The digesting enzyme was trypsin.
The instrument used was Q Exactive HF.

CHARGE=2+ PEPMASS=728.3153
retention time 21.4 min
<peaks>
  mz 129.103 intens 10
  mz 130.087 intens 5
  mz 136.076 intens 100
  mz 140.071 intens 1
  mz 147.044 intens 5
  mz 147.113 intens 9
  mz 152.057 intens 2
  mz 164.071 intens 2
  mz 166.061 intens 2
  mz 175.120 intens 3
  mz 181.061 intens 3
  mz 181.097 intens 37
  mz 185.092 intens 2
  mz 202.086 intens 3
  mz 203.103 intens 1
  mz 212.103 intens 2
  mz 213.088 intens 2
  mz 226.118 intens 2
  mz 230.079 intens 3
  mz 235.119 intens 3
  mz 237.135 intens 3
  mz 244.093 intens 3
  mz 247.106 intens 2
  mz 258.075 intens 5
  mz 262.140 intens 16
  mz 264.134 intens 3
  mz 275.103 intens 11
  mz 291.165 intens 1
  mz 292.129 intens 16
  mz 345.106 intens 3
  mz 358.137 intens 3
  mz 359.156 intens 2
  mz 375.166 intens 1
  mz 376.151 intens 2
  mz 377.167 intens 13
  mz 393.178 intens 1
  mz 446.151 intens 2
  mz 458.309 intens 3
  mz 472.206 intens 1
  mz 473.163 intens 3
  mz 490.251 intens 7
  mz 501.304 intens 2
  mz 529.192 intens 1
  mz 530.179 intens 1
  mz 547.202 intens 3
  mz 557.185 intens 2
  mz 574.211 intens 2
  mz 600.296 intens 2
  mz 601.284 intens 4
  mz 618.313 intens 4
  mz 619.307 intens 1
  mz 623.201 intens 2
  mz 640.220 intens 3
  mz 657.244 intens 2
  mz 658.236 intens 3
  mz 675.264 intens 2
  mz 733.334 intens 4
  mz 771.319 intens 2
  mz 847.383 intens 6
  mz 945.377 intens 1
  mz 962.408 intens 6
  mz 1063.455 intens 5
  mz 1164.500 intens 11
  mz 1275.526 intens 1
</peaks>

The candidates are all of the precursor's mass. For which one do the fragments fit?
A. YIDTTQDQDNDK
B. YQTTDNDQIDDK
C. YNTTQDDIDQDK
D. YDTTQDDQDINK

Answer: B

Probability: 0.99
Fragment annotation:
y1	147.11
y2	262.14
y3	377.17
y4	490.25
y5	618.31
y6	733.33
y7	847.38
y8	962.41
y9	1063.46
y10	1164.50
b2	292.13
b3	393.18
y1-H2O	129.10
y1-NH3	130.09
y3-H2O	359.16
y5-H2O	600.30
y5-NH3	601.28
y8-NH3	945.38
y11-NH3	1275.53
b2-NH3	275.10
b3-H2O	375.17
b3-NH3	376.15
a2	264.13
TT-H2O internal	185.09
TT internal	203.10
DN internal	230.08
DQ internal	244.09
DND internal	345.11
NDQ internal	358.14
TDND internal	446.15
DQID internal	472.21
DNDQ internal	473.16
immonium Y	136.08